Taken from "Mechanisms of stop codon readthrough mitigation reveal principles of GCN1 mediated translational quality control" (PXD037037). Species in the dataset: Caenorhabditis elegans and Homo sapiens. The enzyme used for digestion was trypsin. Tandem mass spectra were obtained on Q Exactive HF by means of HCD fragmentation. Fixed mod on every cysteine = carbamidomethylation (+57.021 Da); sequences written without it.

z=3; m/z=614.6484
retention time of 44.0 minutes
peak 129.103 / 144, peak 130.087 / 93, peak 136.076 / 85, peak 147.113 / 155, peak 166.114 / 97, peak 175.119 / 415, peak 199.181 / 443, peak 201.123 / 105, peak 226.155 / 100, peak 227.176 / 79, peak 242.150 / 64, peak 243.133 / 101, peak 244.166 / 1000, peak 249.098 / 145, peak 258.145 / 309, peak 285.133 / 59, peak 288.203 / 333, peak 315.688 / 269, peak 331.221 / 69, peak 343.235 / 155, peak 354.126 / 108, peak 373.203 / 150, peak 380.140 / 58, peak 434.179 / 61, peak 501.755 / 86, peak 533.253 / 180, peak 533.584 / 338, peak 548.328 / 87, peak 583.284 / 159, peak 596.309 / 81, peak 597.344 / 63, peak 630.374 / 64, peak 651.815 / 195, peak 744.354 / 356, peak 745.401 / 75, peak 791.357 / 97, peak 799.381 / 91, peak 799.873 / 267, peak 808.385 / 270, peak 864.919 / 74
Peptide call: LIQGQHYAADDVAERR
Estimated confidence: 0.99
Mods: none
Calculated mass: 1840.9180 Da
Error: +2.9 ppm
Bonds covered: 10 of 15
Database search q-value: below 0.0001
Ions assigned:
ion	m/z
imm. Y	136.08
y2^2+	166.11
y1	175.12
a2	199.18
b2	227.18
internal-IQ	242.15
y5^2+	315.69
y2	331.22
y6^2+	373.20
y9^2+	501.76
y10^2+	583.28
y5	630.37
y11^2+	651.82
y13^2+	744.35
y6	745.40
y14-H2O^2+	799.38
y14-NH3^2+	799.87
y14^2+	808.39
y15^2+	864.92